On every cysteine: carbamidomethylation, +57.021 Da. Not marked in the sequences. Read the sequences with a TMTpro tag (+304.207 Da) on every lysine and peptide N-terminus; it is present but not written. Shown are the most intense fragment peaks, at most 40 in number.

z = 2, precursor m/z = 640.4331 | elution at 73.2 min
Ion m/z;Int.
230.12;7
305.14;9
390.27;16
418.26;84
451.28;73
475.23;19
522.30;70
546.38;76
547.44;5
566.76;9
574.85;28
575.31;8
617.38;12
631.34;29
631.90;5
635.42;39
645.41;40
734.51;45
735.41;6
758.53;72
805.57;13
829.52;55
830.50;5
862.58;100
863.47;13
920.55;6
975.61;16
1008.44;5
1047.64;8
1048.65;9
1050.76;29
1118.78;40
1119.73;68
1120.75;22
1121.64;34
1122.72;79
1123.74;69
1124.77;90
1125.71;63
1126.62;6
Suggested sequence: LGAVLAK - near certain, 99%
Calculated mass: 1278.8521 Da
Error: -0.3 ppm
Backbone bonds with an ion: 6 of 6
Observed mass: 1278.852 Da
Order not fixed by the main ion series: none
Fragment matches: 390.27: a1, 418.26: b1, 451.28: y1, 475.23: b2, 522.30: y2, 546.38: b3, 547.44: b3 M+1, 617.38: y3-H2O or a4, 631.34: precursor-H2O 2+, 635.42: y3, 645.41: b4, 734.51: y4, 735.41: y4 M+1, 758.53: b5, 805.57: y5, 829.52: b6, 830.50: b6 M+1, 862.58: y6, 863.47: y6 M+1

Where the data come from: The material is from Streptomyces formicae. The sample: material: whole-cell biomass; medium: SFM agar; time: 5 days growth. The peptides come from proteins digested with trypsin. Setup: Orbitrap Eclipse, CID. Fragment masses are of low resolution, good to about 0.5 m/z.